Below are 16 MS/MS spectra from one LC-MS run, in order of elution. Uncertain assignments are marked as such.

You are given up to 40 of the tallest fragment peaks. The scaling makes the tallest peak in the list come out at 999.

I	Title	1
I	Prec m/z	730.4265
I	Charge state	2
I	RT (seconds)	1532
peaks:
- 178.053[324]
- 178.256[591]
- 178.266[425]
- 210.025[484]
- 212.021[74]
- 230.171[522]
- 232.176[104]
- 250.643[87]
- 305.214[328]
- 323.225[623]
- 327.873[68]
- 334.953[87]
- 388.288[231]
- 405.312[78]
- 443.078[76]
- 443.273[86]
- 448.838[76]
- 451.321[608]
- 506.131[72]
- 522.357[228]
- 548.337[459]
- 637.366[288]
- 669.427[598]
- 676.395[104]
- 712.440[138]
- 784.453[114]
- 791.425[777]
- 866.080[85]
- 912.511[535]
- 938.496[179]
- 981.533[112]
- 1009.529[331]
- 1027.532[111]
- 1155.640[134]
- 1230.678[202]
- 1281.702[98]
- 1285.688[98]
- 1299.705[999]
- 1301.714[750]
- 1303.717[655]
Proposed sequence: K(+304.21)DGADFAK(+304.21) (0.85); alternatively (+304.21)-KDGADFAK(+304.21) (0.05)
The site of the modification is ambiguous.
Order not shown by the fragments: G3-A4
Fragment ions (best match): whole tag at 305.21 | a1 at 405.31 | y1 at 451.32 | y2 at 522.36 | b2 at 548.34 | y3 at 669.43 | b4 at 676.40 | y4 at 784.45 | b5 at 791.43 | y6 at 912.51 | b6 at 938.50 | a7 at 981.53 | b7 at 1009.53 | y7 at 1027.53

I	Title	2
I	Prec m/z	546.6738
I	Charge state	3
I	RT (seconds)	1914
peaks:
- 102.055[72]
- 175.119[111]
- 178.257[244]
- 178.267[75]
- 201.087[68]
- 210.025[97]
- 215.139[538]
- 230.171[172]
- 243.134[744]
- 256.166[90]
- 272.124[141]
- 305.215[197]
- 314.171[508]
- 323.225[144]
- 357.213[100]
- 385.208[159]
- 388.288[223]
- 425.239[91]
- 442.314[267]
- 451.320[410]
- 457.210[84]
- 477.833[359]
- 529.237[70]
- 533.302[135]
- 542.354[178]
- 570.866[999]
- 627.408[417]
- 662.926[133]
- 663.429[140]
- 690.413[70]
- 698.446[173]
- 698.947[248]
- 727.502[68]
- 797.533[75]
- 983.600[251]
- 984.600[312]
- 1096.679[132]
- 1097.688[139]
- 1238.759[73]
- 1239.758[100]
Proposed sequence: LEAALGEAK(+304.21)K(+304.21) (0.99)
Order not shown by the fragments: L1-E2
Fragment ions: imm(E) at 102.06 | int EA at 201.09 | a2 at 215.14 | b2 at 243.13 | int AAL at 256.17 | int EAA at 272.12 | whole tag at 305.22 | b3 at 314.17 | a4 at 357.21 | b4 at 385.21 | y2 2+ at 442.31 | y1 at 451.32 | y3 2+ at 477.83 | y4 2+ at 542.35 | y5 2+ at 570.87 | y6 2+ at 627.41 | y7 2+ at 662.93 | y7 2+ iso1 at 663.43 | int GEAK(+304.21) at 690.41 | y8 2+ at 698.45 | y8 2+ iso1 at 698.95

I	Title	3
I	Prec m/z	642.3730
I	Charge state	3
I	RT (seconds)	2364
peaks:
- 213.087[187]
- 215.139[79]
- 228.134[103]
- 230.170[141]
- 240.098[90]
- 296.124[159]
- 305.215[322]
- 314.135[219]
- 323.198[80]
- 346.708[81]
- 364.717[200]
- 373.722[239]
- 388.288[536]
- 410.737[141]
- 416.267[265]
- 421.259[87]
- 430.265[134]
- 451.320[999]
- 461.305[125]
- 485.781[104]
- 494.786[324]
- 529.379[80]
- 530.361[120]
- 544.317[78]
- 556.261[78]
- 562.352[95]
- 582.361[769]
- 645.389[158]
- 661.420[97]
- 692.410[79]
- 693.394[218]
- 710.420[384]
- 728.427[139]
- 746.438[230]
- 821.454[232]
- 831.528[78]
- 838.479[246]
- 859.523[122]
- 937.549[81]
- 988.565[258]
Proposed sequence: K(+304.21)PDTIEVQQMK(+304.21) (0.95)
Order not shown by the fragments: K1-P2
Fragment ions: int PD at 213.09 | int TI at 215.14 | int VQ at 228.13 | int PDT-H2O at 296.12 | whole tag at 305.22 | int PDT at 314.14 | b3 2+ at 323.20 | b4-H2O 2+ at 364.72 | b4 2+ at 373.72 | b5-H2O 2+ at 421.26 | b5 2+ at 430.27 | y1 at 451.32 | b6-H2O 2+ at 485.78 | b6 2+ at 494.79 | b2 at 530.36 | b7 2+ at 544.32 | int PDTIE at 556.26 | y2 at 582.36 | b3 at 645.39 | y3-H2O at 692.41 | y3-NH3 at 693.39 | y3 at 710.42 | b4-H2O at 728.43 | b4 at 746.44 | y4-NH3 at 821.45 | a5 at 831.53 | y4 at 838.48 | b5 at 859.52 | y5 at 937.55 | b6 at 988.57

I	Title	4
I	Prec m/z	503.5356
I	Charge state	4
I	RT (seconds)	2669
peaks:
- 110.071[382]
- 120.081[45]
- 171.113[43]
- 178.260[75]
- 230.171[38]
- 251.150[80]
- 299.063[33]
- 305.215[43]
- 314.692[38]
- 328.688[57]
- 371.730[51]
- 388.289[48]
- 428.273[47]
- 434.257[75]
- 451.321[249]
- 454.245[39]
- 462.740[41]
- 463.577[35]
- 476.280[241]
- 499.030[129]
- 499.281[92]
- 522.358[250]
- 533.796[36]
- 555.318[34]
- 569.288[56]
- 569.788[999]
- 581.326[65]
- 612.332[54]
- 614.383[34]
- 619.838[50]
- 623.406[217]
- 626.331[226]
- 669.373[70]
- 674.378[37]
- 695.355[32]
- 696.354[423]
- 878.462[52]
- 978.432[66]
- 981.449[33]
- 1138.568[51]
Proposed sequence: (+304.21)-GNPTVEVDLHTAK(+304.21) with a sodium ion in place of a proton (+21.982 Da) (unlocalised) (0.90)
Fragment ions: imm(H) at 110.07 | int LH at 251.15 | whole tag at 305.22 | y4-H2O 2+ at 371.73 | y5-H2O 2+ at 428.27 | y1 at 451.32 | b2 at 476.28 | precursor-H2O 4+ at 499.03 | precursor-NH3 4+ at 499.28 | y2 at 522.36 | y7 2+ at 555.32 | y8 2+ at 619.84 | y3 at 623.41 | y9 2+ at 669.37 | b4 at 674.38 | b8 at 1138.57

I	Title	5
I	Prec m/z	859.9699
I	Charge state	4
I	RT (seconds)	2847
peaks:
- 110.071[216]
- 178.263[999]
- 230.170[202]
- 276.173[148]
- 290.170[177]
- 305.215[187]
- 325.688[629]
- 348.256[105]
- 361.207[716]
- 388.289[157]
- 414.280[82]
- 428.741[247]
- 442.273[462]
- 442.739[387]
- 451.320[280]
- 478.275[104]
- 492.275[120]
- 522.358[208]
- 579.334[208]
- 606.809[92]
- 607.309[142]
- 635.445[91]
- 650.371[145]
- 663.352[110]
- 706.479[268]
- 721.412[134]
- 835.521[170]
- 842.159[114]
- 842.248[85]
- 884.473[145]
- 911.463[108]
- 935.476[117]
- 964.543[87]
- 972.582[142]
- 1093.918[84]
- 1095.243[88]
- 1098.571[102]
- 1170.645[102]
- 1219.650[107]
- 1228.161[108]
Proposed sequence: (+304.21)-HHAAYVN(+0.98)NLNATEEK(+304.21)YHEALAK(+304.21) (0.70); alternatively (+304.21)-HHAAYVNN(+0.98)LNATEEK(+304.21)YHEALAK(+304.21) (0.25)
The site of the modification is ambiguous.
Fragment ions (best match): imm(H) at 110.07 | b2 2+ at 290.17 | whole tag at 305.22 | b3 2+ at 325.69 | b4 2+ at 361.21 | a1 at 414.28 | b1 at 442.27 | b5 2+ at 442.74 | y1 at 451.32 | b6 2+ at 492.28 | y2 at 522.36 | b2 at 579.33 | b8 2+ at 606.81 | y3 at 635.45 | b3 at 650.37 | b9 2+ at 663.35 | y4 at 706.48 | b4 at 721.41 | y5 at 835.52 | b5 at 884.47 | y6 at 972.58 | b7 at 1098.57

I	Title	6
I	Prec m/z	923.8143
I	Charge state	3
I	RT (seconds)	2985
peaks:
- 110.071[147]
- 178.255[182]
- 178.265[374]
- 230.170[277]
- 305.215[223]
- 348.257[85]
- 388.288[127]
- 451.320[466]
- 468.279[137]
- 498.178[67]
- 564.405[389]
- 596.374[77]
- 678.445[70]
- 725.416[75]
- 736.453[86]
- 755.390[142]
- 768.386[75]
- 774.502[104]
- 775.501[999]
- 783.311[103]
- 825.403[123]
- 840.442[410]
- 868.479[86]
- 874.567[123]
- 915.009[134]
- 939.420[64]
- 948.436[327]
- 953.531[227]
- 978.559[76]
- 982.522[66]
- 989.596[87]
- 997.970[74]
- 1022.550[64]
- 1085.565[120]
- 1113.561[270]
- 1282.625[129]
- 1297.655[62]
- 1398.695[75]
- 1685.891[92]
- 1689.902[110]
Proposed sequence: K(+304.21)YEDIC(+57.02)PSTHNMDVPNIK(+304.21) (0.70); alternatively (+304.21)-KYEDIC(+57.02)PSTHNMDVPNIK(+304.21) (0.25)
The site of the modification is ambiguous.
Fragment ions (best match): imm(H) at 110.07 | whole tag at 305.22 | y1 at 451.32 | int HNMD at 498.18 | y2 at 564.41 | b2 at 596.37 | y3 at 678.45 | b3 at 725.42 | b10 2+ at 768.39 | y4 at 775.50 | b11 2+ at 825.40 | b4 at 840.44 | y5 at 874.57 | b13 2+ at 948.44 | b5 at 953.53 | y6 at 989.60 | b14 2+ at 997.97 | a6 at 1085.57 | b6 at 1113.56 | b8 at 1297.66 | b9 at 1398.70

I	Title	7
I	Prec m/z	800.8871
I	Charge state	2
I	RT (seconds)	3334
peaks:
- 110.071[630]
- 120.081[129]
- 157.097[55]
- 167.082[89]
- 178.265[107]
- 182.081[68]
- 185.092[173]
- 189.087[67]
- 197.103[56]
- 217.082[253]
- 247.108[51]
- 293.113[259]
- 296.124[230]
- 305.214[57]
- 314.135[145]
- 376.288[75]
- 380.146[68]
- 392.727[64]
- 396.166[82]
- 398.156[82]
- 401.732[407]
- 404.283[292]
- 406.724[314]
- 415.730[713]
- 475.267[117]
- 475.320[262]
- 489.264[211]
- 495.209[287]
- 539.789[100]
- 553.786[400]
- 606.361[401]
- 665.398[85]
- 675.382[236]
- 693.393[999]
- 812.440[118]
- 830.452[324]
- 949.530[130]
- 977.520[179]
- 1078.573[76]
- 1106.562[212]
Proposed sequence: (+304.21)-VAMSHFEPSEY (0.99)
Cleavage: one end was not made by the enzyme; Order not shown by the fragments: S9-E10
Fragment ions: imm(H) at 110.07 | imm(F) at 120.08 | int PS-CO at 157.10 | int PS-H2O at 167.08 | y1 at 182.08 | int PS at 185.09 | int SE-CO at 189.09 | int SE at 217.08 | y2-H2O at 293.11 | int EPS-H2O at 296.12 | whole tag at 305.21 | int EPS at 314.14 | a1 at 376.29 | y3-H2O at 380.15 | y3 at 398.16 | b1 at 404.28 | b5-H2O 2+ at 406.72 | b5 2+ at 415.73 | b2 at 475.32 | b6 2+ at 489.26 | y4 at 495.21 | b7 2+ at 553.79 | b3 at 606.36 | a4 at 665.40 | b4-H2O at 675.38 | b4 at 693.39 | b5-H2O at 812.44 | b5 at 830.45 | a6 at 949.53 | b6 at 977.52 | a7 at 1078.57 | b7 at 1106.56

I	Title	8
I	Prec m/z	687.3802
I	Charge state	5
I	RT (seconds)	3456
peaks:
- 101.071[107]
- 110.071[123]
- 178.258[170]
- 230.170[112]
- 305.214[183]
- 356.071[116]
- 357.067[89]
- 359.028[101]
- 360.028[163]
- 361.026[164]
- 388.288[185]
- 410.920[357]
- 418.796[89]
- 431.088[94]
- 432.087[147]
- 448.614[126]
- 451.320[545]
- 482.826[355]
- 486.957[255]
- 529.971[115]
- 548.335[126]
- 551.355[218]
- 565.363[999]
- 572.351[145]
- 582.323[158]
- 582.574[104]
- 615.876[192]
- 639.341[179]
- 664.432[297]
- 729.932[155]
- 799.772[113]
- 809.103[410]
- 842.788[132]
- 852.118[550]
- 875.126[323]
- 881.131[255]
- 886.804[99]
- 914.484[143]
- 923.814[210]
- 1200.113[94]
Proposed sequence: (+304.21)-K(+304.21)VQHELDEAEERAD(-18.01)IAESQVNK(+304.21) (0.25); alternatively (+304.21)-K(+304.21)VQHELDEAE(-18.01)ERADIAESQVNK(+304.21) (0.10); alternatively (+304.21)-K(+304.21)VQHELDEAEE(-18.01)RADIAESQVNK(+304.21) (0.10); alternatively (+304.21)-K(+304.21)VQHELDEAEERADIAES(-18.01)QVNK(+304.21) (0.10)
The site of the modification is ambiguous.
Fragment ions (best match): imm(Q) at 101.07 | imm(H) at 110.07 | whole tag at 305.21 | b5 3+ at 410.92 | b2 2+ at 418.80 | b6 3+ at 448.61 | y1 at 451.32 | b3 2+ at 482.83 | b7 3+ at 486.96 | b8 3+ at 529.97 | y2-NH3 at 548.34 | b4 2+ at 551.36 | y2 at 565.36 | b5 2+ at 615.88 | y3 at 664.43 | b7 2+ at 729.93 | b16 3+ at 809.10 | b17 3+ at 852.12 | b18 3+ at 881.13 | y14-H2O 2+ at 914.48 | b19 3+ at 923.81

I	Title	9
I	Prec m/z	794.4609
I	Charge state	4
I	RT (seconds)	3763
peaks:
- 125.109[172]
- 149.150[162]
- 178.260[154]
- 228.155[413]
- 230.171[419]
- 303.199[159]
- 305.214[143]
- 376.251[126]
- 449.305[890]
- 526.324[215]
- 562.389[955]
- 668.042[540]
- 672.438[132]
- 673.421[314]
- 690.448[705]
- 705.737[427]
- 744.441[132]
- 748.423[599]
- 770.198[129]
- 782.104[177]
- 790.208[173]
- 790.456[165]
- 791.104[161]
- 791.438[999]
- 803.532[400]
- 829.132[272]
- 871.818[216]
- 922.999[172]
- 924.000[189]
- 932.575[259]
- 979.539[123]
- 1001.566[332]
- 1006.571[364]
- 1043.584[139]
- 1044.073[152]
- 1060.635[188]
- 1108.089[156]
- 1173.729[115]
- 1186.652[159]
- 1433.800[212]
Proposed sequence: unassigned

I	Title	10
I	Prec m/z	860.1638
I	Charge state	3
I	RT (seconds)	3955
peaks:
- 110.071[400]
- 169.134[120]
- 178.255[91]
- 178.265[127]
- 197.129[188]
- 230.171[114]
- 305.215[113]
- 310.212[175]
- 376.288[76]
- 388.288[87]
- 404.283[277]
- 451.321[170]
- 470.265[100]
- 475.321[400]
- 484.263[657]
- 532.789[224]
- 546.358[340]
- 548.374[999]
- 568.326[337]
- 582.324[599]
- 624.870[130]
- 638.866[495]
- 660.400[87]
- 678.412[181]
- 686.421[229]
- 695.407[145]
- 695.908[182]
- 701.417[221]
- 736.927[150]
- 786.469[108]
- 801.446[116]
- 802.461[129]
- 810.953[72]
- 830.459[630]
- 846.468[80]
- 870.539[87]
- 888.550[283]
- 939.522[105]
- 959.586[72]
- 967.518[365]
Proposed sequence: (+304.21)-VAPEEHPVLLTEAPLNP(+15.99)K(+304.21) (0.20); alternatively (+304.21)-VAPEEHPVLLTEAP(+15.99)LNPK(+304.21) (0.10)
The site of the modification is ambiguous.
Fragment ions (best match): imm(H) at 110.07 | int PV-CO at 169.13 | int PV at 197.13 | whole tag at 305.22 | int PVL at 310.21 | a1 at 376.29 | b1 at 404.28 | y1 at 451.32 | b2 at 475.32 | b6 2+ at 484.26 | b7 2+ at 532.79 | y2-H2O at 546.36 | b8 2+ at 582.32 | b9 2+ at 638.87 | y3-H2O at 660.40 | y3 at 678.41 | b10 2+ at 695.41 | b10 2+ iso1 at 695.91 | b4 at 701.42 | b11-H2O 2+ at 736.93 | b12-H2O 2+ at 801.45 | a5 at 802.46 | b5 at 830.46 | y5 at 888.55 | a6 at 939.52 | y6 at 959.59 | b6 at 967.52

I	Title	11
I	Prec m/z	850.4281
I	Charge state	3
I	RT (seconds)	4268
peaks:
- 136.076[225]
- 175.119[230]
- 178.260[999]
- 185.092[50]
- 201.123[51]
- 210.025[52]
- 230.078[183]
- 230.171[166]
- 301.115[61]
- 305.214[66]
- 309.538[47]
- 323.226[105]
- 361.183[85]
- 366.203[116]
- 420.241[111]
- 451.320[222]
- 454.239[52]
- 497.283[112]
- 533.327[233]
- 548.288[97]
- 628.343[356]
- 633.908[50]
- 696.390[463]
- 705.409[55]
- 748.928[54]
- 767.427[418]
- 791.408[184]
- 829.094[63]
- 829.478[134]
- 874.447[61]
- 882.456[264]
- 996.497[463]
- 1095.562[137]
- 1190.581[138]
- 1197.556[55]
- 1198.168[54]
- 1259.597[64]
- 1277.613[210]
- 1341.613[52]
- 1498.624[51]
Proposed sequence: (+304.21)-DLYAN(+0.98)NVLSGGTTM(+15.99)YPGIADR (0.85)
Order not shown by the fragments: S9-G10, G11-M14, P16-I18, A19-D20
Fragment ions: imm(Y) at 136.08 | y1 at 175.12 | int LS at 201.12 | int N(+0.98)N at 230.08 | int AN(+0.98)N at 301.12 | whole tag at 305.21 | y3 at 361.18 | b1 at 420.24 | b2 at 533.33 | y6 at 628.34 | b3 at 696.39 | b4 at 767.43 | y7 at 791.41 | precursor-CH4SO 3+ at 829.09 | y8-CH4SO at 874.45 | b5 at 882.46 | b6 at 996.50 | b7 at 1095.56 | y12-CH4SO at 1190.58 | y11 at 1197.56 | y13-CH4SO at 1277.61 | y13 at 1341.61

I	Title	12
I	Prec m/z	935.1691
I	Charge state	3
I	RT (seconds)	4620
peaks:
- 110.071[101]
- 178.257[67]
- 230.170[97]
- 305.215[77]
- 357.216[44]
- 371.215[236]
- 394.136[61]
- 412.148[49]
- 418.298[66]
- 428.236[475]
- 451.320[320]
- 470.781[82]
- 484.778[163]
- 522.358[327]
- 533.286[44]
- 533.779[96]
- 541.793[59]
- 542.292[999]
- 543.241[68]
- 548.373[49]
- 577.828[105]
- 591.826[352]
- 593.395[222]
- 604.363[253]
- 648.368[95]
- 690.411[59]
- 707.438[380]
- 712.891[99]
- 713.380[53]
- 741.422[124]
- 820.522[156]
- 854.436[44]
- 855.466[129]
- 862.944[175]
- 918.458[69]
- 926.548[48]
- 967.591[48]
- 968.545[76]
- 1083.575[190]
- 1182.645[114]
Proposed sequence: (+304.21)-LGEHNIN(-17.03)VLEGNEQFVNSAK(+304.21) (0.25); alternatively (+304.21)-LGEHNINVLEGN(-17.03)EQFVNSAK(+304.21) (0.05); alternatively (+304.21)-LGEHNINVLEGNEQFVN(-17.03)SAK(+304.21) (0.05)
The site of the modification is ambiguous.
Fragment ions (best match): imm(H) at 110.07 | whole tag at 305.22 | b4 2+ at 371.22 | b1 at 418.30 | b5 2+ at 428.24 | y1 at 451.32 | b6 2+ at 484.78 | y2 at 522.36 | b7 2+ at 533.29 | b3 at 604.36 | b4 at 741.42 | b5 at 855.47 | b6 at 968.55

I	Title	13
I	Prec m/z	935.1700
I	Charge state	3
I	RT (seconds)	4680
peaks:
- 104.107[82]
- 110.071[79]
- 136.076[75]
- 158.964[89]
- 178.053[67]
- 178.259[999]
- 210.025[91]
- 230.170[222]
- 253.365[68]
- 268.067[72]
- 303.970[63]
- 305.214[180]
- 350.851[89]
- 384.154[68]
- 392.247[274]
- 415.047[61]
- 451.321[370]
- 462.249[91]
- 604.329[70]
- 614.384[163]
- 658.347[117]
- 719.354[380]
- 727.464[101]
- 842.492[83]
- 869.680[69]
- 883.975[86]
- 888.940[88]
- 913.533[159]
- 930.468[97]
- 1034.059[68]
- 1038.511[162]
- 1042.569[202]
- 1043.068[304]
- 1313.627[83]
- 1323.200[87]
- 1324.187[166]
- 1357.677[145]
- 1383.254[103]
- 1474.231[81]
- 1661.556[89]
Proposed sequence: (+304.21)-SPDDPSRYITPDQLADLYK(+304.21) picked at isotope +1 (0.99)
Order not shown by the fragments: P2-D3, P5-Q13
Fragment ions: imm(Y) at 136.08 | whole tag at 305.21 | b1 at 392.25 | y1 at 451.32 | b3 at 604.33 | y2 at 614.38 | b4 at 719.35 | y3 at 727.46 | y4 at 842.49 | b13 2+ at 888.94 | y5 at 913.53 | y15-NH3 2+ at 1034.06 | b16 2+ at 1038.51 | y15 2+ at 1042.57 | y15 2+ iso1 at 1043.07

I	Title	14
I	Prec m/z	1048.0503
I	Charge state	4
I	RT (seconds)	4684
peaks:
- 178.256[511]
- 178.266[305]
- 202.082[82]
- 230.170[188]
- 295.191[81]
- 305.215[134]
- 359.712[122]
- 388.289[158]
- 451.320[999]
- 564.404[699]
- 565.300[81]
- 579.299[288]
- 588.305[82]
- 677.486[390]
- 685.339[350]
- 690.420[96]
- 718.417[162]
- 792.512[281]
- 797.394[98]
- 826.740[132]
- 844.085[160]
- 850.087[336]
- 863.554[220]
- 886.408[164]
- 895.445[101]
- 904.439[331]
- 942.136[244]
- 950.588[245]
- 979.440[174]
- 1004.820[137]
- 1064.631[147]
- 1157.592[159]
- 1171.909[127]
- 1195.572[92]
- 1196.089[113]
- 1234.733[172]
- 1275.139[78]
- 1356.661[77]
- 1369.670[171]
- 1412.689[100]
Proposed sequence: (+304.21)-QREE(-18.01)QAEPDGTEDADK(+304.21)SAYLMGLNSADLLK(+304.21) (0.35); alternatively (+304.21)-QREEQAE(-18.01)PDGTEDADK(+304.21)SAYLMGLNSADLLK(+304.21) (0.35); alternatively (+304.21)-QREEQAEPD(-18.01)GTEDADK(+304.21)SAYLMGLNSADLLK(+304.21) (0.10)
The site of the modification is ambiguous.
Fragment ions (best match): int NS at 202.08 | b2 2+ at 295.19 | whole tag at 305.22 | b3 2+ at 359.71 | y1 at 451.32 | y2 at 564.40 | b7 2+ at 579.30 | y3 at 677.49 | b9 2+ at 685.34 | a3 at 690.42 | b3 at 718.42 | y4 at 792.51 | b16 3+ at 797.39 | b18 3+ at 850.09 | y5 at 863.55 | b13 2+ at 886.41 | b19 3+ at 904.44 | b20 3+ at 942.14 | y6 at 950.59 | b15 2+ at 979.44 | b22 3+ at 1004.82 | y7 at 1064.63 | b7 at 1157.59 | y9 at 1234.73 | b9 at 1369.67 | b20 2+ at 1412.69

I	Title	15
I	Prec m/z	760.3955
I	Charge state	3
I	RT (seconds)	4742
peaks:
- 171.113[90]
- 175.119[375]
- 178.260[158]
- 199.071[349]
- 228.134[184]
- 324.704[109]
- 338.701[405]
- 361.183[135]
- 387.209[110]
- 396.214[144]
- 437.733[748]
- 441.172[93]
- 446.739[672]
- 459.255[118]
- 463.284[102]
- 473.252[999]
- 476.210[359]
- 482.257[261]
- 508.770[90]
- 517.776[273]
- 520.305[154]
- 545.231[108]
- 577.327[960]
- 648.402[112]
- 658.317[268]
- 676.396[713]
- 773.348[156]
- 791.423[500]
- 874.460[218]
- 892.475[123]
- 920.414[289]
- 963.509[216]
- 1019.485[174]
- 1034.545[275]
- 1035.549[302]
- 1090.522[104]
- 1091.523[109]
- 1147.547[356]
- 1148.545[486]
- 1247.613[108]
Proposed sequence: (+304.21)-GTGGVDTAAVGAVFD(-18.01)ISNADR (0.45)
Fragment ions: y1 at 175.12 | int AVG at 228.13 | y3 at 361.18 | b2 at 463.28 | b3 at 520.31 | y5-NH3 at 545.23 | b4 at 577.33 | a5 at 648.40 | y6-NH3 at 658.32 | b5 at 676.40 | b6 at 791.42 | b7-H2O at 874.46 | b7 at 892.48 | b8 at 963.51 | b9 at 1034.55 | b9 iso1 at 1035.55

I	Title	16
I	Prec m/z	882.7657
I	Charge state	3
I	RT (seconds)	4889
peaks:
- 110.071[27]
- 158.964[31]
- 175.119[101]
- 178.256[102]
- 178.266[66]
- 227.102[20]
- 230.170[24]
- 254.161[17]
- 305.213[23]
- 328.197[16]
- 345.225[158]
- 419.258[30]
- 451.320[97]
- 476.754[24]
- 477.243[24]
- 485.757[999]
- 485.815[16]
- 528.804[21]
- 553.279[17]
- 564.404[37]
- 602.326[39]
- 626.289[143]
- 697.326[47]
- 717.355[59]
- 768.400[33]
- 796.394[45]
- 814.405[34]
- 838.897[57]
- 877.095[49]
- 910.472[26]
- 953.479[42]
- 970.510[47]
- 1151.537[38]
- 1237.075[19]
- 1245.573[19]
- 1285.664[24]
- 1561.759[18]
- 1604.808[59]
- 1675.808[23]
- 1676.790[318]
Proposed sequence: (+304.21)-NPPGFAFVEFEDPRDAADAVR + a sodium ion in place of a proton (+21.982 Da) (site open) (0.40)
Fragment ions: y1 at 175.12 | int PR at 254.16 | whole tag at 305.21 | y3-NH3 at 328.20 | y3 at 345.23 | b1 at 419.26 | y9-H2O 2+ at 476.75 | y9-NH3 2+ at 477.24 | y9 2+ at 485.76 | y6 at 602.33 | int PRDAAD at 626.29 | y7 at 717.36 | precursor-NH3 3+ at 877.10 | y9-NH3 at 953.48 | y9 at 970.51 | b18 2+ at 1151.54 | b9 at 1285.66 | b11 at 1561.76 | b12 at 1676.79

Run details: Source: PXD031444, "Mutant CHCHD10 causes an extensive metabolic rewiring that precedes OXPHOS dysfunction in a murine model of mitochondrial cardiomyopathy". Source species: Mus musculus. Recorded for this sample: material: heart. Protein digestion was performed with trypsin. Run on Orbitrap Fusion Lumos, fragmented with HCD.